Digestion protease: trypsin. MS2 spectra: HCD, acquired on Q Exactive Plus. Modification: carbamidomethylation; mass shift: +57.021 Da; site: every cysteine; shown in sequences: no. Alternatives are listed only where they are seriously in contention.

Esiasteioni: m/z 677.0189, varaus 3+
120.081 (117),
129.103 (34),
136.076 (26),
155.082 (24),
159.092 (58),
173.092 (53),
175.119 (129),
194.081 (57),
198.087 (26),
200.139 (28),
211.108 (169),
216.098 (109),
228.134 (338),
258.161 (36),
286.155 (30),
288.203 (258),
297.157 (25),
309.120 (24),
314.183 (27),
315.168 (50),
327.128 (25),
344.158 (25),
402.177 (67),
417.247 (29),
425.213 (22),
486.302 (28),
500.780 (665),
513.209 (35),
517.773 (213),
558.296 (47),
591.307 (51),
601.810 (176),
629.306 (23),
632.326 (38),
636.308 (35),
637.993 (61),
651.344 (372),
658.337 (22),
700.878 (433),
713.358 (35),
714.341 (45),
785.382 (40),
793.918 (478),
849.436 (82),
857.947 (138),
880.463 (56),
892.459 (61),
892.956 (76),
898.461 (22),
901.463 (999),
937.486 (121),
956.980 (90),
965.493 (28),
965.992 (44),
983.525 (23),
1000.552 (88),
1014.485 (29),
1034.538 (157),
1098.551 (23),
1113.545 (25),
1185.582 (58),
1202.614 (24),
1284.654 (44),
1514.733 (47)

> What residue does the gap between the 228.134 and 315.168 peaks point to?
The step is 87.034; serine (S) has residue mass 87.032 and matches it.

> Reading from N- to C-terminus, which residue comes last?
Arginine, R.

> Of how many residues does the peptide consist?
The peptide has 17 residues.

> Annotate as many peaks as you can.
175.119: y1 +R
288.203: y2 +L
417.247: y3 +E
1000.552: y8
500.780: y8 2+
558.296: y9 2+ +D
1202.614: y10 +S
601.810: y10 2+
651.344: y11 2+ +V
700.878: y12 2+ +V
793.918: y13 2+ +W
857.947: y14 2+ +Q
901.463: y15 2+ +S
965.493: y16 2+ +Q
228.134: b2 +VQ
315.168: b3 +S
629.306: b5 +QW
983.525: y8-NH3
1098.551: y9-NH3
1185.582: y10-NH3
1284.654: y11-NH3
849.436: y14-NH3 2+
892.459: y15-H2O 2+
892.956: y15-NH3 2+
956.980: y16-NH3 2+
211.108: b2-NH3
297.157: b3-H2O
425.213: b4-H2O
200.139: a2
198.087: internal QS-H2O
216.098: internal QS
258.161: internal WV-CO
286.155: internal WV
344.158: internal QSQ
402.177: internal SQW
159.092: imm. W
965.992: y16 2+ isotope

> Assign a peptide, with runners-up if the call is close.
VQSQWVVSDGQLREELR 0.99

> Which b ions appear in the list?
b2, b3 and b5.

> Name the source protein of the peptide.
Exocyst complex component EXO70B2 (EXO70B2, Q9LMJ4), residues 530 to 546; the same sequence is also encoded elsewhere (other genes: 3).

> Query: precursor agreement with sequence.
Compared with the calculated m/z (677.0202), the error amounts to -2.0 ppm.

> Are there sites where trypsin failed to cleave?
The count is 1, after R13.